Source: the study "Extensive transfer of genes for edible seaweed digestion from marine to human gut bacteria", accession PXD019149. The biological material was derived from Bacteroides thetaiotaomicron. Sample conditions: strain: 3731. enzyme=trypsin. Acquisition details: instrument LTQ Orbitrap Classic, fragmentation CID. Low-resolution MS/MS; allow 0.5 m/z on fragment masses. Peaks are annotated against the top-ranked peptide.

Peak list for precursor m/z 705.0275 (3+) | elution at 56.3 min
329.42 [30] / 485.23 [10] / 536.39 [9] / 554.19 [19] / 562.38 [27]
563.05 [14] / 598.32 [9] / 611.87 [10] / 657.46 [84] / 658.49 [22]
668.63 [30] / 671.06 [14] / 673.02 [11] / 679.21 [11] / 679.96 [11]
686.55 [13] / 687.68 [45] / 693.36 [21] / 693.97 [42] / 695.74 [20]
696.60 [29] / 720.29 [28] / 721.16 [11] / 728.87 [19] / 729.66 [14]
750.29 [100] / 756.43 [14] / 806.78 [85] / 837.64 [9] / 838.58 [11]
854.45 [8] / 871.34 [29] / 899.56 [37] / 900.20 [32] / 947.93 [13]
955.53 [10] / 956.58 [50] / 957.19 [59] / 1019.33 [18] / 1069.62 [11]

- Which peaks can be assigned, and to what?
  657.46,y7
329.42,y7(2+)
756.43,y8 +V
562.38,y11(2+) +HTE
611.87,y12(2+) +V
668.63,y13(2+) +L
750.29,y14(2+) +Y
806.78,y15(2+) +I
871.34,y16(2+) +E
899.56,y17(2+) +G
956.58,y18(2+) +N
679.21,b12(2+)
728.87,b13(2+) +V
598.32,b6-NH3
658.49,y7 isotope

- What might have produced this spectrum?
  SNNGEIYLVHTEVPASLGGR
Estimated confidence: 99%

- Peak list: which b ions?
  b12 and b13.

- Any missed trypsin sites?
  No missed sites.

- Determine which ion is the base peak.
  At m/z 750.29: y14(2+), corresponding to the last 14 residues (YLVHTEVPASLGGR), charge 2+.